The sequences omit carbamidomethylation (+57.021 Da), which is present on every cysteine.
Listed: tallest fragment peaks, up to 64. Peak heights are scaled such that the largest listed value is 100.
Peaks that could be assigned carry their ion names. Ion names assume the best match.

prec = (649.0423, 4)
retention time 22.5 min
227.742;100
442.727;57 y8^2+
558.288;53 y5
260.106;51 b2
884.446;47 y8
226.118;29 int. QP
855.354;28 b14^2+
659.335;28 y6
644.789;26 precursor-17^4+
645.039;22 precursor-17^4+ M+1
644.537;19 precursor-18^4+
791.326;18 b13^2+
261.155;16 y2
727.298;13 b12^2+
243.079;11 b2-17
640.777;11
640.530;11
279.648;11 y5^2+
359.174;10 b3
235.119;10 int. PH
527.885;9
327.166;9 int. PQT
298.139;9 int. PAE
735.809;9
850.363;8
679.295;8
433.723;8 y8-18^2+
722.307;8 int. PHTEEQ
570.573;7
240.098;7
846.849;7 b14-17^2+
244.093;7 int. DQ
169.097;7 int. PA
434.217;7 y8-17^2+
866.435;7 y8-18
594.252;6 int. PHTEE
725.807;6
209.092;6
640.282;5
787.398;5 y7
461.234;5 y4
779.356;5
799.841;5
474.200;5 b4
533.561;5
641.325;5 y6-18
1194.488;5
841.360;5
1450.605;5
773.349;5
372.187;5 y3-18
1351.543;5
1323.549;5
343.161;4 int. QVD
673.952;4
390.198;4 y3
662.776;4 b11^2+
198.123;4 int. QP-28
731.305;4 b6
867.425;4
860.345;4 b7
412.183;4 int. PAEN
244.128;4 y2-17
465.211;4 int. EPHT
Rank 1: MQVDQEEPHTEEQQPQTPAENK
Conf.: 0.99
Other contenders: n/a
Modifications: none | Formula: C106H165N31O43S | Calculated mass: 2592.1398 Da | Precursor error: +0.1 ppm | Precursor neutral mass: 2592.140 Da

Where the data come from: Enzymatic digestion was performed using trypsin. Fragmentation = HCD.